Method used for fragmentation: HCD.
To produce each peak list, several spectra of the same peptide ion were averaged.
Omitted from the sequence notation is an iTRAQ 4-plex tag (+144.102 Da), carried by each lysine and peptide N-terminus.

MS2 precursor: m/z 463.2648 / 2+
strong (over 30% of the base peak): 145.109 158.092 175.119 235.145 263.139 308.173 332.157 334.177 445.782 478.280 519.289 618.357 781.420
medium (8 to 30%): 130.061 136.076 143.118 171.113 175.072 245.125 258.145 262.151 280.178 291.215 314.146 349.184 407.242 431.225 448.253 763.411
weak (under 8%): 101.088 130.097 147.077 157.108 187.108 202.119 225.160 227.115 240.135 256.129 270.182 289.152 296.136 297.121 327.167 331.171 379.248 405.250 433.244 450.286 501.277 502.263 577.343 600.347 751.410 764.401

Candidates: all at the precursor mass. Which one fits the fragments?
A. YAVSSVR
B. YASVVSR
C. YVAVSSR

Answer: C
Matches among the b and y ions: 6 for A, 5 for B and 11 for C.

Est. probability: 99%
Fragment annotation: 136.08: imm. Y, 143.12: internal-VA-CO, 145.11: cleaved tag, 147.08: internal-SS-CO, 157.11: y1-H2O, 158.09: y1-NH3, 171.11: internal-VA, 175.07: internal-SS, 175.12: y1, 187.11: internal-VS, 240.14: internal-AVS-H2O, 245.13: y2-NH3, 258.15: internal-AVS, 262.15: y2, 270.18: internal-VAV, 280.18: a1, 308.17: b1, 331.17: y3-H2O, 332.16: y3-NH3, 349.18: y3, 379.25: a2, 407.24: b2, 431.23: y4-NH3, 448.25: y4, 450.29: a3, 478.28: b3, 501.28: y5-H2O, 502.26: y5-NH3, 519.29: y5, 577.34: b4, 600.35: y6-H2O, 618.36: y6, 751.41: b6